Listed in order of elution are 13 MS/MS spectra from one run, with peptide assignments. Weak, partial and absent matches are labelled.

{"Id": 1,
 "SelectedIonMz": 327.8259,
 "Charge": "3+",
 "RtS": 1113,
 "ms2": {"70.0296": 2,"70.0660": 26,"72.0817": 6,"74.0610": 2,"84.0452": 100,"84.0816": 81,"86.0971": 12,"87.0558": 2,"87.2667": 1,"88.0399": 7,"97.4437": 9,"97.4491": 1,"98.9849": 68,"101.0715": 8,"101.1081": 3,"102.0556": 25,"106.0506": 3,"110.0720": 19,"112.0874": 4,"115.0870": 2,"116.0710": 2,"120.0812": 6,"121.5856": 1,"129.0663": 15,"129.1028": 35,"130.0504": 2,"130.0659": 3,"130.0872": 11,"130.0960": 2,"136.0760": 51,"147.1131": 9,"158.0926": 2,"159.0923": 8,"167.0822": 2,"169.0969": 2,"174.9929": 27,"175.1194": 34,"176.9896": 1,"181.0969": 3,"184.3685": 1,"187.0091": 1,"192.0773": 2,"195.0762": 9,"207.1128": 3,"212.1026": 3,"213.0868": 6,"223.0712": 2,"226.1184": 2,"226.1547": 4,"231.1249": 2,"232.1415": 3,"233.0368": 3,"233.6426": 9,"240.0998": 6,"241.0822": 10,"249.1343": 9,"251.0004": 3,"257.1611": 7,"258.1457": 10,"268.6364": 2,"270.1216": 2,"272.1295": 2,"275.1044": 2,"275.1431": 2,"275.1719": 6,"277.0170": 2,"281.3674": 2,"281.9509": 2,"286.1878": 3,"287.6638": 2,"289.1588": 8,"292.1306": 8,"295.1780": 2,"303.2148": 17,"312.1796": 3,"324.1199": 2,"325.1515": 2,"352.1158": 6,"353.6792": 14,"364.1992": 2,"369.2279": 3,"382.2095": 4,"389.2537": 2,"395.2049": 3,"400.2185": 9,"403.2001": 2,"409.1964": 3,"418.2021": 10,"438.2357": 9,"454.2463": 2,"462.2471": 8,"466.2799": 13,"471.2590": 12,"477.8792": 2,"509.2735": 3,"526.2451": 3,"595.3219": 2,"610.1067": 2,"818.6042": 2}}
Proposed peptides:
- QEEEYKR, 55%
Assigned peaks:
84.0452: immonium E-H2O
84.0816: immonium K-NH3
136.0760: immonium Y
175.1194: y1
102.0556: immonium E
303.2148: y2
353.6792: y5-H2O^2+
466.2799: y3
241.0822: b2-NH3
418.2021: y6-H2O^2+
233.6426: y3^2+
289.1588: y4-H2O^2+
101.0715: a1
240.0998: b2-H2O
112.0874: immonium R-NH3
286.1878: y2-NH3
101.1081: immonium K
595.3219: y4
158.0926: y1-NH3

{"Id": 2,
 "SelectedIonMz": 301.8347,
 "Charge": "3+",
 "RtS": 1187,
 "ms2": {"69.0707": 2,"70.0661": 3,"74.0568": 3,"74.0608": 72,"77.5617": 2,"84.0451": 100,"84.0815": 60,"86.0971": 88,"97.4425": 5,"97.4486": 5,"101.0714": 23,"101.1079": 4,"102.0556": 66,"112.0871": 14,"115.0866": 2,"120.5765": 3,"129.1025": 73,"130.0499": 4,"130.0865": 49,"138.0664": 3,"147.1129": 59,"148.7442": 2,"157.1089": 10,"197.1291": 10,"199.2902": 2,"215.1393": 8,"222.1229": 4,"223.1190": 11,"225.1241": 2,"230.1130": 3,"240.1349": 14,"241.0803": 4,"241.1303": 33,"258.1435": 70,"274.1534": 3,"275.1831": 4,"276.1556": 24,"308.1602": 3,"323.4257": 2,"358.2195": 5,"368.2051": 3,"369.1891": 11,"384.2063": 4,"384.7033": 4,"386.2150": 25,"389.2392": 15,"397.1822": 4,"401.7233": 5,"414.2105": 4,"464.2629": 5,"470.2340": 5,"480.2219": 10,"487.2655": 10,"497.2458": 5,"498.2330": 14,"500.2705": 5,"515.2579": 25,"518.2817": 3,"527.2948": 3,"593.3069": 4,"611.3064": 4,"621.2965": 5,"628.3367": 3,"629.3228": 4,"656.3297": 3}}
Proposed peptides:
- TRQELEK, 99%
Assigned peaks:
84.0451: immonium E-H2O
86.0971: immonium L/I
129.1025: y1-H2O
74.0608: y1^2+
258.1435: y2-H2O
102.0556: immonium E
84.0815: immonium K-NH3
147.1129: y1
130.0865: y1-NH3
241.1303: b2-NH3
515.2579: b4
386.2150: b3
276.1556: y2
101.0714: immonium Q
389.2392: y3
498.2330: b4-NH3
112.0871: immonium R-NH3
369.1891: b3-NH3
487.2655: a4
500.2705: y4-H2O
358.2195: a3
401.7233: y6^2+
497.2458: b4-H2O
101.1079: immonium K
414.2105: int RQE
527.2948: int RQEL
518.2817: y4
120.5765: b2-H2O^2+
628.3367: b5
368.2051: b3-H2O

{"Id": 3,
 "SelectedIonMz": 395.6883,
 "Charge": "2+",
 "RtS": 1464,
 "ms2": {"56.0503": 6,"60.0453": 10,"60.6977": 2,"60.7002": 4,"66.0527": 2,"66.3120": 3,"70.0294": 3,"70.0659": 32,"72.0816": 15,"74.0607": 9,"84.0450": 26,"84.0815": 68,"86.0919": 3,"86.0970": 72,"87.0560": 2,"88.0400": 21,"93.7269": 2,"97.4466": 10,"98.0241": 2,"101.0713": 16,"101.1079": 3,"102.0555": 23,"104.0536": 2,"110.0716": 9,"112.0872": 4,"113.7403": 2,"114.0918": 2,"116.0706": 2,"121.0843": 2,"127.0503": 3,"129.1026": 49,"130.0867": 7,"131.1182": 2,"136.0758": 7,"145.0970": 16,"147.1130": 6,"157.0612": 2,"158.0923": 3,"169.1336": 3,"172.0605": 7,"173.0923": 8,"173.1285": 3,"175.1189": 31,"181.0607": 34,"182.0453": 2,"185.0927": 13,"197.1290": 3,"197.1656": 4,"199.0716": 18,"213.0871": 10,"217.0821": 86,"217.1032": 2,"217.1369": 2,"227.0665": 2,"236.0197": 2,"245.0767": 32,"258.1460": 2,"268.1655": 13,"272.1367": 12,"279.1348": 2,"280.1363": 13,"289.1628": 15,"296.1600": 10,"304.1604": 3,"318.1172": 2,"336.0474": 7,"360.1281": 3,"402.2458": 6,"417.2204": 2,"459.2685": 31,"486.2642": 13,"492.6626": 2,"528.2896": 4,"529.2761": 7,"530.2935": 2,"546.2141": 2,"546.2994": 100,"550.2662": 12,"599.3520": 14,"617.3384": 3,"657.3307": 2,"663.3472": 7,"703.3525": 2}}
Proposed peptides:
- DESGLNR, 85%
Assigned peaks:
546.2994: y5
217.0821: a2
86.0970: immonium L/I
245.0767: b2
459.2685: y4
175.1189: y1
84.0450: immonium E-H2O
102.0555: immonium E
88.0400: a1
289.1628: y2
272.1367: y2-NH3
60.0453: immonium S
529.2761: y5-NH3
402.2458: y3
112.0872: immonium R-NH3
528.2896: y5-H2O
158.0923: y1-NH3
87.0560: immonium N
227.0665: b2-H2O
258.1460: int SGL
657.3307: y6-H2O

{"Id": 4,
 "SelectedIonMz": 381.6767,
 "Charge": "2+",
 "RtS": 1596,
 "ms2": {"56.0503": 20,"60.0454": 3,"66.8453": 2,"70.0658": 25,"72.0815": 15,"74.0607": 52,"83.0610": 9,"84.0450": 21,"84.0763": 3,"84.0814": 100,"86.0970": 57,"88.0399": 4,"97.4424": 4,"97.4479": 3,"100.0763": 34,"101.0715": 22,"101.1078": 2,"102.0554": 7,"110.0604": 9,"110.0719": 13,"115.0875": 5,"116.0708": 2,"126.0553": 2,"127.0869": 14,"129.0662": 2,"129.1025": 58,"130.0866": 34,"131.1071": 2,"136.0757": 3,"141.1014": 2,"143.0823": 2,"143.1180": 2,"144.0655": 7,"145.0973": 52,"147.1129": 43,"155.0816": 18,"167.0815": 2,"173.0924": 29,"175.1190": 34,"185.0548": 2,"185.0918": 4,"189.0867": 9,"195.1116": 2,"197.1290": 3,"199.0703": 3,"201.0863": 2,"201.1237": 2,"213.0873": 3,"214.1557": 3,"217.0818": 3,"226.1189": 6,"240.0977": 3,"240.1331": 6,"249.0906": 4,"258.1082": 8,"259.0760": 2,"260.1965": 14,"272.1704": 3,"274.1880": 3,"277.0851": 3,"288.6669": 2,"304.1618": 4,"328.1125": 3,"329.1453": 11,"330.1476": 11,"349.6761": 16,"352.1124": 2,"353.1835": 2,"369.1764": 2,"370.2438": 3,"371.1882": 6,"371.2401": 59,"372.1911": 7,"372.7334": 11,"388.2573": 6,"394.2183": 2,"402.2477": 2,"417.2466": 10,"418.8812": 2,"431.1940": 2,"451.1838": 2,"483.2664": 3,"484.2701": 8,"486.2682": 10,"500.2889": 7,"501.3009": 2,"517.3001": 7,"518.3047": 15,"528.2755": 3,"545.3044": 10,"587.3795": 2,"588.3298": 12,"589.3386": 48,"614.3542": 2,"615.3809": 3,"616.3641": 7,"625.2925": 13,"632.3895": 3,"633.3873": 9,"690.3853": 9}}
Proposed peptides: not identified

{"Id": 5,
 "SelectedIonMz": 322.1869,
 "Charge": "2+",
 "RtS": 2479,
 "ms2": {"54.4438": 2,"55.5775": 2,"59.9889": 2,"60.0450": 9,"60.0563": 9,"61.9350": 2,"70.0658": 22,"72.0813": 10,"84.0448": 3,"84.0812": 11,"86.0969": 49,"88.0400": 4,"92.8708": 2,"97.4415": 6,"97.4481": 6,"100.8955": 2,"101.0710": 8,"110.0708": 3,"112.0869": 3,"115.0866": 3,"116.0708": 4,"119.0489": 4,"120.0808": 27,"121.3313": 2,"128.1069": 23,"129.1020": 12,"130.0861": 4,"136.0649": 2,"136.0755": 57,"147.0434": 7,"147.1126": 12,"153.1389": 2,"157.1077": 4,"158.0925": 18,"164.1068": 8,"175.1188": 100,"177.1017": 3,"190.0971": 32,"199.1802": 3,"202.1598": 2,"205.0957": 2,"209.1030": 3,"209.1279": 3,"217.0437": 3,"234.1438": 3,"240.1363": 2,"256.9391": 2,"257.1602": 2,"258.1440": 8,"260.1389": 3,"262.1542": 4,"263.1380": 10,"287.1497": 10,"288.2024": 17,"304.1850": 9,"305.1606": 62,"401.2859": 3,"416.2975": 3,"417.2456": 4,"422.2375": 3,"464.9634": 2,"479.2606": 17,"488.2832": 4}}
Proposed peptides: no peptide assigned

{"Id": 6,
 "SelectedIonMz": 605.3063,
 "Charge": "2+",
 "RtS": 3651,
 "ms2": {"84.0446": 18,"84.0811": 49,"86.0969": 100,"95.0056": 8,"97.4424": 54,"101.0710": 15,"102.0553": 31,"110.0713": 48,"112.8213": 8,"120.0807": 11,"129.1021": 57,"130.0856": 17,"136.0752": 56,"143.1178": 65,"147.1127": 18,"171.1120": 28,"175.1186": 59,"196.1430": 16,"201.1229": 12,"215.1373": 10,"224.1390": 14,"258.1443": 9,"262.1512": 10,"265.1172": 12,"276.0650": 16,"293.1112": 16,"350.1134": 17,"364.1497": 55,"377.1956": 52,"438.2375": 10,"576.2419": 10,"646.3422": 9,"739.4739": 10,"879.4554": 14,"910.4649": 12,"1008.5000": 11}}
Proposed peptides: no reliable match

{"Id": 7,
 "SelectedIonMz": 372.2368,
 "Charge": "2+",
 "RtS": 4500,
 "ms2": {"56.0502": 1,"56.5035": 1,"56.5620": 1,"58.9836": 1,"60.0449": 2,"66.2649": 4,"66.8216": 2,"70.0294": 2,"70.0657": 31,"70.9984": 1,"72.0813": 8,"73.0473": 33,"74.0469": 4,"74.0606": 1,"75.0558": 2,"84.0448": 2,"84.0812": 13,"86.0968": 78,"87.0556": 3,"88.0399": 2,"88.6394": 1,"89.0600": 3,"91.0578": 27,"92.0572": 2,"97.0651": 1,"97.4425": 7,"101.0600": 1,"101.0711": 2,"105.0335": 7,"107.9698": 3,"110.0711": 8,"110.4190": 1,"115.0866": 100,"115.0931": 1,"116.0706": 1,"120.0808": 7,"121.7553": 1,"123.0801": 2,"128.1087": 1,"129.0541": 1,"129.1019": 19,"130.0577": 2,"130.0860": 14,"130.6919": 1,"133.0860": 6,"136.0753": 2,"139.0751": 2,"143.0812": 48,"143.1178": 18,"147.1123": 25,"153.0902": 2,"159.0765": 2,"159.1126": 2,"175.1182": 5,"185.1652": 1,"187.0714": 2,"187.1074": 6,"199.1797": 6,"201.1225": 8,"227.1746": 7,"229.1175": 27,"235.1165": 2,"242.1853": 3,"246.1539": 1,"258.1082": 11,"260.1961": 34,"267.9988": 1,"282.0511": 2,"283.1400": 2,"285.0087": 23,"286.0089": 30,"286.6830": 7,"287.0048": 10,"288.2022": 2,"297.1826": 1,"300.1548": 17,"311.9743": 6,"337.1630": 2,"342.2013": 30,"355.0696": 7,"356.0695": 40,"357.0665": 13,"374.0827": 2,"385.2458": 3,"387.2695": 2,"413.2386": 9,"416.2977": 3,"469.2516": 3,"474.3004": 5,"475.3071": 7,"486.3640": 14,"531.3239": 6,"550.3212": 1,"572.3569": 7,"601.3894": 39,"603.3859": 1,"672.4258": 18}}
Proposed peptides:
- AADLLLK, 60%
Assigned peaks:
115.0866: a2
86.0968: immonium L/I
143.0812: b2
601.3894: y5
260.1961: y2
342.2013: int DLL
229.1175: int DL
147.1123: y1
129.1019: y1-H2O
672.4258: y6
300.1548: int ADL
486.3640: y4
130.0860: y1-NH3
84.0812: immonium K-NH3
258.1082: b3
413.2386: int ADLL
201.1225: int DL-CO
227.1746: int LL
199.1797: int LL-CO
242.1853: y2-H2O
88.0399: immonium D
159.0765: int AD-CO
187.0714: int AD

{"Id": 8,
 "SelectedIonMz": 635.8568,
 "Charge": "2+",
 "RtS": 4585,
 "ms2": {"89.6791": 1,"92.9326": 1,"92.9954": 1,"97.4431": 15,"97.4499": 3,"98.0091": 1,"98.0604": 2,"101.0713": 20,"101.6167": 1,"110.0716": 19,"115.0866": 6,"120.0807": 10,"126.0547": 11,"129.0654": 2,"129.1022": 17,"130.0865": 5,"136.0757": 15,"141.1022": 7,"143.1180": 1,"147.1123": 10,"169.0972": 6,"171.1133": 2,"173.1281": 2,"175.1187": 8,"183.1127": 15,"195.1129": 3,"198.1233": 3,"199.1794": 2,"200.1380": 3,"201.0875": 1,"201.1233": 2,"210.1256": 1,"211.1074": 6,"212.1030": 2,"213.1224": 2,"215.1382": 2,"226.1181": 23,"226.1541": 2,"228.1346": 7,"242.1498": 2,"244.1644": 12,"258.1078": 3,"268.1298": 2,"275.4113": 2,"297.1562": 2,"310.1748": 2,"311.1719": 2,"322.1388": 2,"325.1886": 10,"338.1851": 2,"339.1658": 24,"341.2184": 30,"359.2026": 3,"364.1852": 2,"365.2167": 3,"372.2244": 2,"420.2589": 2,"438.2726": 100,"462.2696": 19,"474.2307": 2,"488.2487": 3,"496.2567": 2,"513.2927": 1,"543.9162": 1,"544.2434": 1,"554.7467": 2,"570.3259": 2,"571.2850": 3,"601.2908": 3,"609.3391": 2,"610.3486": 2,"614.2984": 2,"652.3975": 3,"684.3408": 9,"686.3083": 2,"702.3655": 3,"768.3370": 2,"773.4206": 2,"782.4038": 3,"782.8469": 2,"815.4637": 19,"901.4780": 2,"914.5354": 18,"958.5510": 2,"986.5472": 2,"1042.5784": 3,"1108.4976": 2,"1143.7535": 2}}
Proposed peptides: unknown

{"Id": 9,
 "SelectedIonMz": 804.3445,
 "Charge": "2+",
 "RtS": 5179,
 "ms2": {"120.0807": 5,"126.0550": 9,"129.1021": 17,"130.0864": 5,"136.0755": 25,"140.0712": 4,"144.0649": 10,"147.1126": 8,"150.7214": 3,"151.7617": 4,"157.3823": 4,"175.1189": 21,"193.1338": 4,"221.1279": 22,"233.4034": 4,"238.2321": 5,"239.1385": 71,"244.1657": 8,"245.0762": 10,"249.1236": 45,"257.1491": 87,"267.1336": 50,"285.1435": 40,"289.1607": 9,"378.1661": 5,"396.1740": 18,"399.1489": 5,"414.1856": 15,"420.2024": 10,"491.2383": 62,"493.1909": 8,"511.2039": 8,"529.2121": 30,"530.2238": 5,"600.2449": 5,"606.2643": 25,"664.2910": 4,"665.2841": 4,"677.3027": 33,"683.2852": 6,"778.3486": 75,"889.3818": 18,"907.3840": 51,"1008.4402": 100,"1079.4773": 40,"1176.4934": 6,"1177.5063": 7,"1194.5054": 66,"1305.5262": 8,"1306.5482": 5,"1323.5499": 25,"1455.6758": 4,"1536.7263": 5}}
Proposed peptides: unassigned

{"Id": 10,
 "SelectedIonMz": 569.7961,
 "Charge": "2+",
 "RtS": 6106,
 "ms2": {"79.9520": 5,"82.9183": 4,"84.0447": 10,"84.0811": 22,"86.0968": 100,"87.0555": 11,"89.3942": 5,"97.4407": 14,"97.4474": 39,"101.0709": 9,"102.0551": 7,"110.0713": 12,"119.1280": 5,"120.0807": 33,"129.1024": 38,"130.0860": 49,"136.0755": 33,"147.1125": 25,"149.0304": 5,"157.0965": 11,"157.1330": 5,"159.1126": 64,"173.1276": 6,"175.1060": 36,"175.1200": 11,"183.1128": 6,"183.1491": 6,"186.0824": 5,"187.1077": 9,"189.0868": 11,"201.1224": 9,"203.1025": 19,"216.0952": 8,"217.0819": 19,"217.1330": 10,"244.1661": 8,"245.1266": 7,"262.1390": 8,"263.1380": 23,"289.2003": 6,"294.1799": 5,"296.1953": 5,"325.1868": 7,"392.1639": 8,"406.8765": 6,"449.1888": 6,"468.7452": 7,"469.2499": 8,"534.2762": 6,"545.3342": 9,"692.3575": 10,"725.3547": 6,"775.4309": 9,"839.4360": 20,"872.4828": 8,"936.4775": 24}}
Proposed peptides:
- TTPFM[+15.9949]GIIDK, 99%
Assigned peaks:
86.0968: immonium L/I
130.0860: y1-NH3
129.1024: y1-H2O
175.1060: a2
120.0807: immonium F
147.1125: y1
936.4775: y8
84.0811: immonium K-NH3
839.4360: y7
203.1025: b2
692.3575: y6
545.3342: y5
775.4309: y7-CH4SO
392.1639: int PFM[+15.9949]
469.2499: y8^2+ iso1
872.4828: y8-CH4SO
262.1390: y2
468.7452: y8^2+

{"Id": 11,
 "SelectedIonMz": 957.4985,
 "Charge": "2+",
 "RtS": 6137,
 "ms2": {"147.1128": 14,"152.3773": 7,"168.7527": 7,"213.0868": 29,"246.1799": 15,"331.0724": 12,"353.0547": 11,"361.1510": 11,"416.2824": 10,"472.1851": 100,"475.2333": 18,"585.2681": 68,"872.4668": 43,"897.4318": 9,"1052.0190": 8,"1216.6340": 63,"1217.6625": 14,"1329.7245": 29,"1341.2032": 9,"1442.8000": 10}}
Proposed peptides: no reliable match

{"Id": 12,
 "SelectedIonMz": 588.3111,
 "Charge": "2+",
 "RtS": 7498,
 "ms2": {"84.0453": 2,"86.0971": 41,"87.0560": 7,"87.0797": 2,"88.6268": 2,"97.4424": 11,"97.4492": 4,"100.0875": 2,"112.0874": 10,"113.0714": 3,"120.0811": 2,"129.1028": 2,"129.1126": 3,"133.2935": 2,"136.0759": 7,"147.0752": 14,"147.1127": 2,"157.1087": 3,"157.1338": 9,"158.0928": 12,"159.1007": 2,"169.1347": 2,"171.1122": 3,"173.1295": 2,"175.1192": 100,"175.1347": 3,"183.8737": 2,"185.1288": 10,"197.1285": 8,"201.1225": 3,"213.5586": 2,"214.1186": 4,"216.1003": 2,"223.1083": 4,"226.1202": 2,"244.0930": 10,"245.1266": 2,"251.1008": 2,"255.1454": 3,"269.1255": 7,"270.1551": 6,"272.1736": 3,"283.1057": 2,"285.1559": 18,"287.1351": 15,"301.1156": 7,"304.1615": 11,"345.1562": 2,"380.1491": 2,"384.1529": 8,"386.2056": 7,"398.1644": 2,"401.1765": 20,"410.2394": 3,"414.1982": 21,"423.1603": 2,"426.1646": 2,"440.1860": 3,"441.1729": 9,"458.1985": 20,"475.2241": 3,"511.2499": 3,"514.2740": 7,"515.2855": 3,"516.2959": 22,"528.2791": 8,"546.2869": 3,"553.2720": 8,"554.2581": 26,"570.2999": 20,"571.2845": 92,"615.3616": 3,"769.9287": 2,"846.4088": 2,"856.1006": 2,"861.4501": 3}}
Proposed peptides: none found

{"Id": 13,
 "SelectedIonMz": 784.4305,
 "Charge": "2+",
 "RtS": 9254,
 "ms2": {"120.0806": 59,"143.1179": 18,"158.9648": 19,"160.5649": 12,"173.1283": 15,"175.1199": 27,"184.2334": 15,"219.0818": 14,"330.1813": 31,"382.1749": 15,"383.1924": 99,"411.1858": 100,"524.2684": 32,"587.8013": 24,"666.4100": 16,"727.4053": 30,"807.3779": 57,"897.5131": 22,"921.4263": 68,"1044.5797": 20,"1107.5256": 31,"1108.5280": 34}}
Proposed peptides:
- [-17.0265]-QEGIIFIGPPSSAIR, 75%
Assigned peaks:
411.1858: b4
383.1924: a4
120.0806: immonium F
524.2684: b5
727.4053: y7
175.1199: y1
897.5131: y9
1044.5797: y10

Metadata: In terms of species, the sample is from Mus musculus. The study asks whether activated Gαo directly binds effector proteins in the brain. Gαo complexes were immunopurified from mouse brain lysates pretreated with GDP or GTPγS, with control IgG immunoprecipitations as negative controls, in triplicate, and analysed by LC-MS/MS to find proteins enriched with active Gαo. Whole brain lysate pretreated with GDP or GTPγS; anti-Gαo or control IgG crosslinked-bead IP; short SDS-PAGE gel plug, in-gel trypsin digestion; nanoACQUITY UPLC C18, Q Exactive Plus DDA HCD. Conditions of this sample: material: whole brain lysate immunoprecipitate; treatment: control IgG IP; extract: gel plug in-gel tryptic digest. Proteolysis: trypsin. Instrument = Q Exactive Plus; fragmentation = HCD.